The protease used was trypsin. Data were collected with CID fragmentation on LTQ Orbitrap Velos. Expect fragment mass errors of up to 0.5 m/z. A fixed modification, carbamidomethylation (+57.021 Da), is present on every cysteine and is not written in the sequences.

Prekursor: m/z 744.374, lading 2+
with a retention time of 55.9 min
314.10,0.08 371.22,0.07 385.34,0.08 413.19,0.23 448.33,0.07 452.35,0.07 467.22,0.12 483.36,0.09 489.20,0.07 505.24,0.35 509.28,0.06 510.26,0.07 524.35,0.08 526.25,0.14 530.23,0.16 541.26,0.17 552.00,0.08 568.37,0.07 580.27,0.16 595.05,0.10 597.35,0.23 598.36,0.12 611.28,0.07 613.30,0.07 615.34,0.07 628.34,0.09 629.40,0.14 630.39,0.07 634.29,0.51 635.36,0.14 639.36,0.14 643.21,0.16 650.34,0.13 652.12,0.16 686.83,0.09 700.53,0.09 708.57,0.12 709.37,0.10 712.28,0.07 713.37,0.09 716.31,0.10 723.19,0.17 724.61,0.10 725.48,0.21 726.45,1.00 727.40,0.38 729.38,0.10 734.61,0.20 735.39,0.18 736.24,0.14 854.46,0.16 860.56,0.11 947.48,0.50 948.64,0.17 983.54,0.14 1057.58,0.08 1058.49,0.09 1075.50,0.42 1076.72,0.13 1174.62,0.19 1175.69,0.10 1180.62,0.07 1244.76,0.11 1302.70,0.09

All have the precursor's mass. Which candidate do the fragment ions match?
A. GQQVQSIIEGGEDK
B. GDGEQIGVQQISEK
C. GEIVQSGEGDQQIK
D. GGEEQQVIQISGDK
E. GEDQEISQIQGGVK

Option A, GQQVQSIIEGGEDK. The counts of b and y ions that match are 16 for A, 2 for B, 2 for C, 3 for D and 4 for E.

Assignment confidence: near certain, 99%
Fragment matches: 634.29 [y(6)], 947.48 [y(9)], 1075.50 [y(10)], 505.24 [y(5)], 413.19 [b(4)], 1174.62 [y(11)], 948.64 [y(9) isotope], 541.26 [b(5)], 652.12 [y(12)^2], 854.46 [b(8)], 635.36 [y(6) isotope], 983.54 [b(9)], 860.56 [y(8)], 729.38 [y(7)-18], 1175.69 [y(11) isotope], 713.37 [a(7)], 1058.49 [y(10)-17], 1302.70 [y(12)], 628.34 [b(6)], 524.35 [b(5)-17], 1057.58 [y(10)-18], 314.10 [b(3)], 611.28 [b(6)-17], 448.33 [y(4)]